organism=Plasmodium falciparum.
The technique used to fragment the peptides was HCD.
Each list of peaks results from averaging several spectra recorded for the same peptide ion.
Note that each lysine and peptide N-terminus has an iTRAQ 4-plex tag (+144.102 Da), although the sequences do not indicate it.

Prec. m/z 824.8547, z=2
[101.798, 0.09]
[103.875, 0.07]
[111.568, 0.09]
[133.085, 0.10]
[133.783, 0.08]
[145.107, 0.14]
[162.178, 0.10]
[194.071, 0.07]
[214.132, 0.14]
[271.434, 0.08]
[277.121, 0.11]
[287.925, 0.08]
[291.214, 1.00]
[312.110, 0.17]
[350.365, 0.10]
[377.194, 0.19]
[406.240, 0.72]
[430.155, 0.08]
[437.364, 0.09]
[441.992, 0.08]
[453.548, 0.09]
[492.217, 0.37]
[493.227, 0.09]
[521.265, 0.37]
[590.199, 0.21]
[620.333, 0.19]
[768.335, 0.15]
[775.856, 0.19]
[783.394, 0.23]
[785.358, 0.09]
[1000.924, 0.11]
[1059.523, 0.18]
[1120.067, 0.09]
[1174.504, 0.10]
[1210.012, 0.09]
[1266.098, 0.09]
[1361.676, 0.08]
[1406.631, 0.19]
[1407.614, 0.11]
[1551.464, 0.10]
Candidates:
* S[Phospho]YDFEYVDDK, 99%
Calculated mass: 1647.6949 Da
Order not shown by the fragments: Y2-D3, F4-E5
Fragment annotation:
[101.798, 0.09] (?)
[103.875, 0.07] (?)
[111.568, 0.09] (?)
[133.085, 0.10] (?)
[133.783, 0.08] (?)
[145.107, 0.14] (tag ion)
[162.178, 0.10] (?)
[194.071, 0.07] (?)
[214.132, 0.14] (?)
[271.434, 0.08] (?)
[277.121, 0.11] (int. FE)
[287.925, 0.08] (?)
[291.214, 1.00] (y1)
[312.110, 0.17] (b1)
[350.365, 0.10] (?)
[377.194, 0.19] (b2-H3PO4)
[406.240, 0.72] (y2)
[430.155, 0.08] (?)
[437.364, 0.09] (?)
[441.992, 0.08] (?)
[453.548, 0.09] (?)
[492.217, 0.37] (b3-H3PO4)
[493.227, 0.09] (b3-H3PO4 13C)
[521.265, 0.37] (y3)
[590.199, 0.21] (b3)
[620.333, 0.19] (y4)
[768.335, 0.15] (b5-H3PO4)
[775.856, 0.19] (p-H3PO4++)
[783.394, 0.23] (y5)
[785.358, 0.09] (?)
[1000.924, 0.11] (?)
[1059.523, 0.18] (y7)
[1120.067, 0.09] (?)
[1174.504, 0.10] (?)
[1210.012, 0.09] (?)
[1266.098, 0.09] (?)
[1361.676, 0.08] (?)
[1406.631, 0.19] (?)
[1407.614, 0.11] (?)
[1551.464, 0.10] (?)